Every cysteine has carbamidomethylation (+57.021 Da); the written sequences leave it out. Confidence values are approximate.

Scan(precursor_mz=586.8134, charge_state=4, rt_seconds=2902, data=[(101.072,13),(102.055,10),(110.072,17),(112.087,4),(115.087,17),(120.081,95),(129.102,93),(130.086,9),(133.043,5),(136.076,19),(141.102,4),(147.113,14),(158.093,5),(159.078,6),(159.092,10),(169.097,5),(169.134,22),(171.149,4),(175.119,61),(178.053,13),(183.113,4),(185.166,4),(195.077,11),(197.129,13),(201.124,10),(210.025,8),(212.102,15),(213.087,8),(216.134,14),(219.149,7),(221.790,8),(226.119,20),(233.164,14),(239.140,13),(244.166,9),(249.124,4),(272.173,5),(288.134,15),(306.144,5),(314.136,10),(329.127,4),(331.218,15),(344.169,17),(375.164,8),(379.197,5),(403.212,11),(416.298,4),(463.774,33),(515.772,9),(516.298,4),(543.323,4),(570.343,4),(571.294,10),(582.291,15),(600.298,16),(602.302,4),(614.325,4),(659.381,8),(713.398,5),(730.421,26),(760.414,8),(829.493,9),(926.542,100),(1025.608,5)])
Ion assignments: 175.12 = y1, 416.30 = y3, 659.38 = y5, 730.42 = y6, 829.49 = y7, 926.54 = y8, 463.77 = y8^2, 1025.61 = y9, 159.08 = b2, 600.30 = b6, 158.09 = y1-NH3, 713.40 = y6-NH3, 582.29 = b6-H2O, 169.13 = VP-CO internal, 197.13 = VP internal, 213.09 = PD internal, 216.13 = SK internal, 226.12 = PQ internal, 249.12 = TF internal, 288.13 = GTF-H2O internal, 306.14 = GTF internal, 314.14 = PDT internal, 101.07 = immonium Q, 102.06 = immonium E, 112.09 = immonium R-NH3, 120.08 = immonium F
Candidate sequences:
  ASKPDTPQTSGTFVPVANELKR at M+1 (90%)
Elemental formula: C102H167N29O34
Calculated mass: 2342.2230 Da
Explained intensity: 55%
Backbone bonds with an ion: 9 of 21
Taxon: Homo sapiens
Observed mass: 2343.224 Da (M+1 peak)
Order not fixed by the main ion series: A1-S2, K3-T6, P7-F13, N18-E19, L20-K21

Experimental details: Sample organism: Homo sapiens. Experimental condition: material: colon tissue; method: LC-MS/MS, Q Exactive HF. Fragmentation technique: HCD.